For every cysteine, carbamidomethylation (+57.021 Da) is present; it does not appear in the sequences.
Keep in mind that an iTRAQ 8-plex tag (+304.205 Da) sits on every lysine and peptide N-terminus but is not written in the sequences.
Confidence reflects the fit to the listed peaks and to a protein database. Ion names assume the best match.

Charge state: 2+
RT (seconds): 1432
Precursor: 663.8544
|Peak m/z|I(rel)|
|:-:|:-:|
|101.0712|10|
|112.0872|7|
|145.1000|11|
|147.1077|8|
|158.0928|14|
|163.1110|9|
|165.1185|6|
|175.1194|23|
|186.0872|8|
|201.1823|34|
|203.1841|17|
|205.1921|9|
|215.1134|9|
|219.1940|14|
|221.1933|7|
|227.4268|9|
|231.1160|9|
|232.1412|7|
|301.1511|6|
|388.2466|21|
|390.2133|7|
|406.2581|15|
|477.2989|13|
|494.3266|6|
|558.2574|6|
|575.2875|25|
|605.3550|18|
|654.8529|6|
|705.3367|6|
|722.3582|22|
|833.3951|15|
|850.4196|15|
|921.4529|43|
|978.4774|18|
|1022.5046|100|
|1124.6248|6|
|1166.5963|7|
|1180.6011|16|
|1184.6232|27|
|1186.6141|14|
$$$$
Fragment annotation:
mz,ion
101.0712,Imm-Q
112.0872,Imm-R-NH3
158.0928,y1-NH3
175.1194,y1
215.1134,y2-NH3
232.1412,y2
390.2133,y4
406.2581,b1
477.2989,b2
558.2574,y6-NH3
575.2875,y6
605.3550,b3
654.8529,precursor-H2O++
705.3367,y7-NH3
722.3582,y7
833.3951,y8-NH3
850.4196,y8
921.4529,y9
Best candidate: TAQFGQGTGR
Conf.: 99%
Modified residues: only the fixed ones
Elemental formula: C49[13C]7H91N18[15N]O18
Calculated mass: 1325.6995 Da
Mass error: -3.9 ppm
Explained intensity: 42%
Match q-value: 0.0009
Precursor neutral mass: 1325.694 Da
Order not shown by the fragments: G5-Q6, G7-T8

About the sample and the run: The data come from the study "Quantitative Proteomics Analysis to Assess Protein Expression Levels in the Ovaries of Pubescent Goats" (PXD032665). Sample source (organism): Capra hircus. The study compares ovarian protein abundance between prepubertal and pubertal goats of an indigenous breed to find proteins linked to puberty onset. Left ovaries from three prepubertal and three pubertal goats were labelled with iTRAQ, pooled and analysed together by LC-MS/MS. Sample conditions: strain: Anhui white goat; material: ovary; itraq mix: prepubertal and pubertal ovaries. Cleavage enzyme: trypsin. Data acquired on Q Exactive HF.